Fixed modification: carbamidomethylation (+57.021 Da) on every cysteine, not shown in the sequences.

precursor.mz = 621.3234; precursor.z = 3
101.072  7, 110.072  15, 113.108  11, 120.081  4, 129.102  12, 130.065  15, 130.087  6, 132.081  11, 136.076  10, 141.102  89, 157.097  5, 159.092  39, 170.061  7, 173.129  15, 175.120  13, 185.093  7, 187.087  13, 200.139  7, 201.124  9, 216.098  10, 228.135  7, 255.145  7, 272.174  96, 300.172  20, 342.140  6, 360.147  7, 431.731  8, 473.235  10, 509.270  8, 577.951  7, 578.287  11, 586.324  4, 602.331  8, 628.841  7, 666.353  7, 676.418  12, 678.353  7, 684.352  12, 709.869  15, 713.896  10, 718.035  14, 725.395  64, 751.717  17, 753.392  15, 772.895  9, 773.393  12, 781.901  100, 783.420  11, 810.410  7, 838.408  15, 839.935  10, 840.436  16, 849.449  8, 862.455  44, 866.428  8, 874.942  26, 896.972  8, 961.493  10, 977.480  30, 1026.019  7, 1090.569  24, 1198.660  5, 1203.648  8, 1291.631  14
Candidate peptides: {"IWGSSQLIDHPNLEPR": "firm"}
Calculated mass: 1860.9482 Da; Precursor mass error: +0.1 ppm; Bonds covered: 12 of 15; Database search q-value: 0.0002; Precursor neutral mass: 1860.948 Da; Cleavage: one end was not made by the enzyme
Assigned peaks: 175.120 [y1] | 272.174 [y2] | 725.395 [y6] | 862.455 [y7] | 431.731 [y7 2+] | 977.480 [y8] | 1090.569 [y9] | 1203.648 [y10] | 602.331 [y10 2+] | 666.353 [y11 2+] | 709.869 [y12 2+] | 753.392 [y13 2+] | 781.901 [y14 2+] | 874.942 [y15 2+] | 300.172 [b2] | 255.145 [y2-NH3] | 772.895 [y14-H2O 2+] | 773.393 [y14-NH3 2+] | 866.428 [y15-NH3 2+] | 200.139 [internal-NL-CO] | 216.098 [internal-SQ] | 228.135 [internal-NL] | 101.072 [imm. Q] | 110.072 [imm. H] | 159.092 [imm. W]

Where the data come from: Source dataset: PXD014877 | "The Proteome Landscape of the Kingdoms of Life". Conditions of this sample: organism: Gallus gallus; fraction: high-pH fraction 7. enzyme=trypsin. The instrument in this experiment was Q Exactive; ions were fragmented by HCD.